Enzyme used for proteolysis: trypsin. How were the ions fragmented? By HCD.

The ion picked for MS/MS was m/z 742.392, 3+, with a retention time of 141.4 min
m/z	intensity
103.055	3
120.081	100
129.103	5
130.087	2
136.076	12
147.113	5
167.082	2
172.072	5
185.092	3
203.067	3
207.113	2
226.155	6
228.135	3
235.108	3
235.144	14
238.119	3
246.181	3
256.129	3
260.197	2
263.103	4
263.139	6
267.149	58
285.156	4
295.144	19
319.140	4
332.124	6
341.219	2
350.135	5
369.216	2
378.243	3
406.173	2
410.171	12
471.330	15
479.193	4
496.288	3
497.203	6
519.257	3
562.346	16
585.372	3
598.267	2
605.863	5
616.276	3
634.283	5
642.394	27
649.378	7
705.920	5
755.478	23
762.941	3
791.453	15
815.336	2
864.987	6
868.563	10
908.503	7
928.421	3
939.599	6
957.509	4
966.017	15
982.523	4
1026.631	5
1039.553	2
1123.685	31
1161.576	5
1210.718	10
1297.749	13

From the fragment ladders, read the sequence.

A precursor at m/z 742.392 with charge 3+ means a neutral mass of 2224.154 Da.

Reading from the C-terminal end, the y series starts at water plus a proton (19.018):
y1 147.113: +128.095 = K
y2 246.181: +99.068 = V
y4 471.330: +225.149 = a mass that would fit K + P
y5 585.372: +114.042 = N
y6 642.394: +57.022 = G
y7 755.478: +113.084 = L/I
y8 868.563: +113.085 = L/I
y9 939.599: +71.036 = A
y10 1026.631: +87.032 = S
y11 1123.685: +97.054 = P
y12 1210.718: +87.033 = S
y13 1297.749: +87.031 = S
Going from the last y ion to the whole peptide (MH+): 927.41 = an unassigned stretch

From a start of one proton (1.007), the b ions read from the N-terminal end:
b2 295.144: +294.137 = a gap consistent with F + F
b3 410.171: +115.027 = D
b4 497.203: +87.032 = S
b(n) 815.336: +318.133 = an unassigned stretch
b(n) 928.421: +113.085 = L/I

So far the sequence reads [gap 294.137]DS[gap 318.133]LSSPSALLGN[gap 225.149]VK, with masses in place of the unread parts. Leu and Ile weigh the same, so both are written L.

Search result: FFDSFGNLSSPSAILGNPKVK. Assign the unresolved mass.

294.137 Da is FF, whose residues add up to 294.137.
318.133 Da is FGN, whose residues add up to 318.133.
225.149 Da is PK, whose residues add up to 225.148.
Its calculated mass is 2224.153 Da, and the precursor gives 2224.154.

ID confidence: confident
Peak identities: 147.113 -> y1; 246.181 -> y2; 471.330 -> y4; 585.372 -> y5; 642.394 -> y6; 755.478 -> y7; 378.243 -> y7 2+; 868.563 -> y8; 939.599 -> y9; 1026.631 -> y10; 1123.685 -> y11; 562.346 -> y11 2+; 1210.718 -> y12; 605.863 -> y12 2+; 1297.749 -> y13; 649.378 -> y13 2+; 705.920 -> y14 2+; 762.941 -> y15 2+; 791.453 -> y16 2+; 864.987 -> y17 2+; 908.503 -> y18 2+; 966.017 -> y19 2+; 1039.553 -> y20 2+; 295.144 -> b2; 410.171 -> b3; 497.203 -> b4; 815.336 -> b7; 928.421 -> b8; 129.103 -> y1-H2O; 130.087 -> y1-NH3; 957.509 -> y19-NH3 2+; 479.193 -> b4-H2O; 267.149 -> a2; 167.082 -> SP-H2O internal; 172.072 -> GN internal; 185.092 -> SP internal; 203.067 -> DS internal; 207.113 -> SF-CO internal; 226.155 -> PK internal; 228.135 -> NL internal; 235.108 -> SF internal; 238.119 -> PSA-H2O internal; 256.129 -> PSA internal; 263.103 -> FD internal; 285.156 -> GNL internal; 319.140 -> FGN internal; 332.124 -> FDS-H2O internal; 350.135 -> FDS internal; 369.216 -> PSAI internal; 406.173 -> SFGN internal; 120.081 -> imm. F